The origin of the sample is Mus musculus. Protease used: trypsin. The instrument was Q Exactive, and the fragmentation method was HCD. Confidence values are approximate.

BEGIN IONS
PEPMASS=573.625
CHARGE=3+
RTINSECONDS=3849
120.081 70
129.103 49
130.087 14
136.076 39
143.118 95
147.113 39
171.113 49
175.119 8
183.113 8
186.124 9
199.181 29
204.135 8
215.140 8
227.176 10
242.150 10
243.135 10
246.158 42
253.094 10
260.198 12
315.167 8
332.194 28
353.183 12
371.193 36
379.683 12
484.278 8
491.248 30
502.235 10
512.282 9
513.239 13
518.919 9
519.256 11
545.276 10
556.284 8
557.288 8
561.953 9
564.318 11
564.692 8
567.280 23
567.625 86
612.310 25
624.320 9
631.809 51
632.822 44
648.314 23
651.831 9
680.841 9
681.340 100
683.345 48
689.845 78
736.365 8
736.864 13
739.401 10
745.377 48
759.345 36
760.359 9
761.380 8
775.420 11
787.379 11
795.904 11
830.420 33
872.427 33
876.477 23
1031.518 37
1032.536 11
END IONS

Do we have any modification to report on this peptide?
No, there is none to report.

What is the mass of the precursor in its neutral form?
The calculation (m/z − 1.00728) × 3 returns 1717.853 Da.

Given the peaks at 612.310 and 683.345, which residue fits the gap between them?
The spacing of 71.035 matches alanine (A), whose residue mass is 71.037.

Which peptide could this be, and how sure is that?
QAYREQLFAVNHDK [0.99]

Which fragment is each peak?
m/z 120.081: Imm-F
m/z 129.103: y1-H2O
m/z 130.087: y1-NH3
m/z 136.076: Imm-Y
m/z 147.113: y1
m/z 332.194: LFA internal
m/z 353.183: EQL-H2O internal
m/z 371.193: EQL internal
m/z 379.683: b6-H2O^2+
m/z 502.235: b4-NH3
m/z 513.239: y4
m/z 545.276: b9-H2O^2+
m/z 567.625: p-H2O^3+
m/z 612.310: y5
m/z 648.314: b5
m/z 651.831: b11-H2O^2+
m/z 683.345: y6
m/z 759.345: b6-NH3
m/z 787.379: y13-NH3^2+
m/z 795.904: y13^2+
m/z 830.420: y7
m/z 872.427: b7-NH3